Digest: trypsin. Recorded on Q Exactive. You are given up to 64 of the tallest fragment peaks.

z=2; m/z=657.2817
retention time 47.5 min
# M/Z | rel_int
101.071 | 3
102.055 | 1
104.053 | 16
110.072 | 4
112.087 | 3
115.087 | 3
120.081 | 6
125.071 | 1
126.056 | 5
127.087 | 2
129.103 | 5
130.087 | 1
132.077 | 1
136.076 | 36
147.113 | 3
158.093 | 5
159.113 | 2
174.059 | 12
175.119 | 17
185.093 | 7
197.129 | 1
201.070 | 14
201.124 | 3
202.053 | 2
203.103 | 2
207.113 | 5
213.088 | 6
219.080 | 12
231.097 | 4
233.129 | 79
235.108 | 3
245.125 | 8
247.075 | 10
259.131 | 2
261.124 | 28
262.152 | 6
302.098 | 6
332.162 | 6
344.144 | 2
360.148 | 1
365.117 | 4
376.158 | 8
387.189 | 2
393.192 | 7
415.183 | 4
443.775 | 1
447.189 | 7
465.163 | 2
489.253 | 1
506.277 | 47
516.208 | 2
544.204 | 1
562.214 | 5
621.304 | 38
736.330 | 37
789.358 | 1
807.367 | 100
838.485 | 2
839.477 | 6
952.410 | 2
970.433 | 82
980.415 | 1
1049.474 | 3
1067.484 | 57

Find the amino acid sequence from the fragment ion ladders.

A precursor at m/z 657.2817 with charge 2+ means a neutral mass of 1312.549 Da.

Series: y; read from: C-terminus; start: water plus a proton (19.018):
y1 175.119: +156.101 = R
y2 262.152: +87.033 = S
y3 393.192: +131.040 = M
y4 506.277: +113.085 = L/I
y5 621.304: +115.027 = D
y6 736.330: +115.026 = D
y7 807.367: +71.037 = A
y8 970.433: +163.066 = Y
y9 1067.484: +97.051 = P
The last y ion falls 246.07 short of MH+, which corresponds to tentatively D + M, order unknown

That gives <gap 246.07>PYADDLMSR; these steps do not settle the rest. Mass does not tell L from I, so L stands for either.

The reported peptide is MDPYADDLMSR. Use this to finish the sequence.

MD weighs 246.067, for the gap of 246.07.
Its calculated mass is 1312.543 Da, and the precursor gives 1312.549.

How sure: very strong
Fragment annotation: 175.12 = y1, 262.15 = y2, 393.19 = y3, 506.28 = y4, 621.30 = y5, 736.33 = y6, 807.37 = y7, 970.43 = y8, 1067.48 = y9, 247.08 = b2, 158.09 = y1-NH3, 245.13 = y2-NH3, 489.25 = y4-NH3, 789.36 = y7-H2O, 1049.47 = y9-H2O, 219.08 = a2, 185.09 = int. DP-CO, 207.11 = int. YA-CO, 213.09 = int. DP, 233.13 = int. PY-CO, 235.11 = int. YA, 261.12 = int. PY, 302.10 = int. ADD, 332.16 = int. PYA, 344.14 = int. DDL, 415.18 = int. ADDL, 447.19 = int. DPYA, 465.16 = int. YADD, 562.21 = int. PYADD, 104.05 = imm. M, 112.09 = imm. R-NH3, 136.08 = imm. Y